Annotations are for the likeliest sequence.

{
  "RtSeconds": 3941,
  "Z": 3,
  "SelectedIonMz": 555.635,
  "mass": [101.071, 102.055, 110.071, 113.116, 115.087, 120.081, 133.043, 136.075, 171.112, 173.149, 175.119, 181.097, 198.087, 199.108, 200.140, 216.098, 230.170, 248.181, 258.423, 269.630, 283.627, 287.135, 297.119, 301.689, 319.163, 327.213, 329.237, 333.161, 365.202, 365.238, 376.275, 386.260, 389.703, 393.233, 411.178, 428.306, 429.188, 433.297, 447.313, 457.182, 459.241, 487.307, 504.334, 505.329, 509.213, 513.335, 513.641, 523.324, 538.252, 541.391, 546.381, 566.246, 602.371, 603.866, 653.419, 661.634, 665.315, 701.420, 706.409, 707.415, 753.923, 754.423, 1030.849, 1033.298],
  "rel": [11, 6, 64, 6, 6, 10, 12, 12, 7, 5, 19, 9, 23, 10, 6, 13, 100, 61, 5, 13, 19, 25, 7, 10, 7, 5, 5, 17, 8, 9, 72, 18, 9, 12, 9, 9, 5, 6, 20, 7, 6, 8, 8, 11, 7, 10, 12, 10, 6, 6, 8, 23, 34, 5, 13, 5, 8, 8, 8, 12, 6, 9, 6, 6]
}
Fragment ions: {"376.275": "y1+", "602.371": "y3+", "301.689": "y3++", "429.188": "b3+", "566.246": "b4+", "283.627": "b4++", "665.315": "b5+", "333.161": "b5++", "389.703": "b6++", "487.307": "y2-H2O+", "411.178": "b3-H2O+", "538.252": "a4+", "101.071": "immonium Q", "102.055": "immonium E", "110.071": "immonium H", "136.075": "immonium Y", "230.170": "whole tag"}
Call: HYQHVLAVDPEK[TMT6plex]
Match probability: 0.99
PTMs: a TMT 6/10/11-plex tag on K12 | Calculated mass: 1663.8885 Da | Share of listed intensity explained: 45% | Bonds covered: 6 of 11 | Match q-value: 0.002

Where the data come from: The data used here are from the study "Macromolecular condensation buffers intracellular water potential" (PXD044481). In terms of species, the sample is from Mus musculus. Recorded for this sample: material: primary lung fibroblasts; tmt channels: control, hypoosmotic, hyperosmotic, low temperature, high temperature (duplicates) mixed in one run. Protein digestion was performed with trypsin. For these measurements the instrument was Q Exactive and fragmentation was done by HCD.